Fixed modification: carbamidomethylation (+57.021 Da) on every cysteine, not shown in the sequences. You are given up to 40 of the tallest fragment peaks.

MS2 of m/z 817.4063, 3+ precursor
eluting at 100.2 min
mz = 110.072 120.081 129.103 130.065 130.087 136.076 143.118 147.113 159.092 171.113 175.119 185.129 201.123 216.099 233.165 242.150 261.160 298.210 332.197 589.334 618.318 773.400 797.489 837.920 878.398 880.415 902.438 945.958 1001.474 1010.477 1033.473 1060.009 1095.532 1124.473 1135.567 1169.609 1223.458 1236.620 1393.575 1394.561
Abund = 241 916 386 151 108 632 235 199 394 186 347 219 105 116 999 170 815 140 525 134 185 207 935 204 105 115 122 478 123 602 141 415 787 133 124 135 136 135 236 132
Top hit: FLAVESEEGYRPCDPALVLER (confidence 0.99)
Theoretical neutral mass: 2449.1948 Da | Cleavages seen: 10 of 20 | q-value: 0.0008 | Protein's organism: Tenebrio molitor
Assignments:
mz,ion
120.081,imm F
136.076,imm Y
143.118,internal-AV-CO
171.113,internal-AV
175.119,y1
185.129,internal-LA
233.165,a2
261.160,b2
332.197,b3
773.400,y13++
797.489,y7
837.920,y14++
902.438,y15++
945.958,y16++
1001.474,y17-H2O++
1010.477,y17++
1060.009,y18++
1095.532,y19++
1169.609,y10

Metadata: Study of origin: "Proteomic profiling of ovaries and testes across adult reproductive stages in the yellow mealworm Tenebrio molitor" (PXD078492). Sample organism: Tenebrio molitor. Conditions of this sample: material: ovary; time: 1 days post-eclosion. Peptides were generated by digestion with trypsin. Acquired on Q Exactive HF with HCD.